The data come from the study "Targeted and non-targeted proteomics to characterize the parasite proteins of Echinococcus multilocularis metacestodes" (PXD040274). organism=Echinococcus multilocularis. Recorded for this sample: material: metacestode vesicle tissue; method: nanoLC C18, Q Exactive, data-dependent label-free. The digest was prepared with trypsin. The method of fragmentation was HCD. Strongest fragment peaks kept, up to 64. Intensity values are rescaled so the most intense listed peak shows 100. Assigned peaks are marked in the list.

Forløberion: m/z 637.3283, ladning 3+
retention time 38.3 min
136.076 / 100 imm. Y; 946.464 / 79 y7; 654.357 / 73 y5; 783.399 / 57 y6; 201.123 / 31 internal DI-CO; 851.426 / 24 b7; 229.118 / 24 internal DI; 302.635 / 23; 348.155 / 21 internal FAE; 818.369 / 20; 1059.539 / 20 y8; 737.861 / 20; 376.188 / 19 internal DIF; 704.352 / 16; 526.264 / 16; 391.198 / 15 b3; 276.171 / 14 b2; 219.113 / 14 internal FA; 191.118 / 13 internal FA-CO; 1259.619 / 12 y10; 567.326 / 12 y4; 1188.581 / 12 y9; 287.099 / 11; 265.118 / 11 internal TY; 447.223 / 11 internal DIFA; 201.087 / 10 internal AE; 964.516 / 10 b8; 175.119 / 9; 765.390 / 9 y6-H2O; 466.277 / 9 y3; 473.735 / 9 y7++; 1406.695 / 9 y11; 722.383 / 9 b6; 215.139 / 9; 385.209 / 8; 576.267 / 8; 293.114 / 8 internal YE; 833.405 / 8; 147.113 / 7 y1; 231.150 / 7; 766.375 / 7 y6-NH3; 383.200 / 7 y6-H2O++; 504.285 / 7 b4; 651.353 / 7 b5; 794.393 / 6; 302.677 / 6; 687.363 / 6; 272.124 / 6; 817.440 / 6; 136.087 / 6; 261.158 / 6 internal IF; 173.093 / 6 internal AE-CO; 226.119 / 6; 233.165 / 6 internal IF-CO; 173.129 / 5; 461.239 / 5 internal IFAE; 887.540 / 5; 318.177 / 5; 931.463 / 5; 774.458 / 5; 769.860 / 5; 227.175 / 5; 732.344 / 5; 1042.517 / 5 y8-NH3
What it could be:
* FKDIFAEIYESTYRK (0.99)
Modified residues: none; Formula: C90H132N20O26; Mass error: +0.5 ppm; Bonds covered: 12 of 14; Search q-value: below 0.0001; Stretches of unproven order: F1-K2, Y13-R14